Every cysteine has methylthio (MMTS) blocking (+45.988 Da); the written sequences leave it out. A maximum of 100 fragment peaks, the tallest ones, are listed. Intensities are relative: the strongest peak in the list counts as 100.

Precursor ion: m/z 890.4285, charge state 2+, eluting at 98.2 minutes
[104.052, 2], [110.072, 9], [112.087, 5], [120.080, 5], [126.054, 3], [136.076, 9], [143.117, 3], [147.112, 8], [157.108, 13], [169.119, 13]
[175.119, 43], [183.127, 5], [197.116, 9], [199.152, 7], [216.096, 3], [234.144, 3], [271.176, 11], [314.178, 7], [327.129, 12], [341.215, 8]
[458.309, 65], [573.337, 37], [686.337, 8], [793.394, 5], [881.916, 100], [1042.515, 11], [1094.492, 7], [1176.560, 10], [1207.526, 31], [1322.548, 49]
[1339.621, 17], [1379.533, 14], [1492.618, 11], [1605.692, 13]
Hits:
- RGPCIIYNEDN(+0.98)GIIR (high, 90%)
Calculated monoisotopic mass: 1778.8444 Da | Precursor error: -1.1 ppm | Share of listed intensity explained: 65% | Order not fixed by the main ion series: R1-D10, G12-I14
Matched peaks: y1 at 175.119, y4 at 458.309, y5 at 573.337, b10 at 1207.526, b11 at 1322.548, y1-H2O at 157.108, y2-NH3 at 271.176, prec-NH3++ at 881.916, immonium R-NH3 at 112.087, immonium Y at 136.076

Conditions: Taxonomy: Gallus gallus. Sample conditions: strain: specific-pathogen-free White Leghorn; material: spleen; time: 4 days post-infection. Proteolytic enzyme: trypsin. Acquisition instrument: Q Exactive.